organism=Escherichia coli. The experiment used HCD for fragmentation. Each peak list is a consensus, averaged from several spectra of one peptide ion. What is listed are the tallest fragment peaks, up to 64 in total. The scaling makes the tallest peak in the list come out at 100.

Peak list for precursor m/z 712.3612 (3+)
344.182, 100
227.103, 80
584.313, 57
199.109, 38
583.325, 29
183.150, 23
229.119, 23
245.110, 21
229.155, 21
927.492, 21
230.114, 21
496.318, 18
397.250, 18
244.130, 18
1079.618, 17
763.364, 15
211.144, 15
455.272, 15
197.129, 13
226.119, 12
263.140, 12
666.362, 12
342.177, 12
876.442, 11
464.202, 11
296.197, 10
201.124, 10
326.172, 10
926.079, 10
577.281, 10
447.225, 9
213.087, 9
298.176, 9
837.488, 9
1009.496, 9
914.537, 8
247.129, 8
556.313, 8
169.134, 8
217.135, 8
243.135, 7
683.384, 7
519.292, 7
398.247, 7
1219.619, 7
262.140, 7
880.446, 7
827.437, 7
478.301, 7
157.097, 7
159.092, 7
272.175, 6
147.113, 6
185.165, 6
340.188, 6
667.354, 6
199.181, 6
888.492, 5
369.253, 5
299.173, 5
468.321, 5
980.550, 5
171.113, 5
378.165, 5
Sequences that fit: {"TMTLQATIQDGVIWLSDDK": 0.90}
Molecular formula: C93H151N23O32S
Calculated mass: 2134.0616 Da
Intensity explained: 12%
Source protein: Uncharacterized protein YaeQ (yaeQ, P0AA97)
Fragment annotation: 245.110 (y2-NH3), 244.130 (y2-H2O), 763.364 (y6), 876.442 (y7), 464.202 (y4), 577.281 (y5), 447.225 (b4), 262.140 (y2), 159.092 (imm W), 147.113 (y1)